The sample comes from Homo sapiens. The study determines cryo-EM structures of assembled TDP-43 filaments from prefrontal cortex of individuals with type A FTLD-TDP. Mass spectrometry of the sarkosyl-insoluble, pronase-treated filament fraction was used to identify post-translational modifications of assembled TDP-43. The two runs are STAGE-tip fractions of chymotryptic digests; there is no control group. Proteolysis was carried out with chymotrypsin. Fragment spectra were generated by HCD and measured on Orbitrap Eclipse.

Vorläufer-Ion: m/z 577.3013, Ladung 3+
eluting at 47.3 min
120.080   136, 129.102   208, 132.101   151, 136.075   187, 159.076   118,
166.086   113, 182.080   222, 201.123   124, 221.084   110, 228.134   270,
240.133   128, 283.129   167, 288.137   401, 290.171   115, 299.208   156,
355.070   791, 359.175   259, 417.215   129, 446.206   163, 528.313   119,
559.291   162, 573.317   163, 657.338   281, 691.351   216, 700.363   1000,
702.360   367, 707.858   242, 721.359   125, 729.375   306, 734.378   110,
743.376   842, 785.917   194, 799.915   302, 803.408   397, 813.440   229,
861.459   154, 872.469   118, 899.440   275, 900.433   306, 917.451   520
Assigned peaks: 132.101 y1, 417.215 y4, 573.317 y5, 702.360 y6, 803.408 y7, 917.451 y8, 528.313 b5, 700.363 b7, 813.440 b8, 657.338 b12++, 734.378 b14++, 899.440 y8-H2O, 900.433 y8-NH3, 240.133 b2-NH3, 120.080 b2-H2O++, 201.123 TV internal, 228.134 IN internal
Rank 1: KQATVGDINTERPGML
Estimated probability: 0.99
Molecular formula: C72H124N22O25S; Calculated mass: 1728.8829 Da; Mass error: -0.5 ppm; Bonds covered: 9 of 15; Source protein: Acyl-CoA-binding protein (DBI, P07108); Observed mass: 1728.882 Da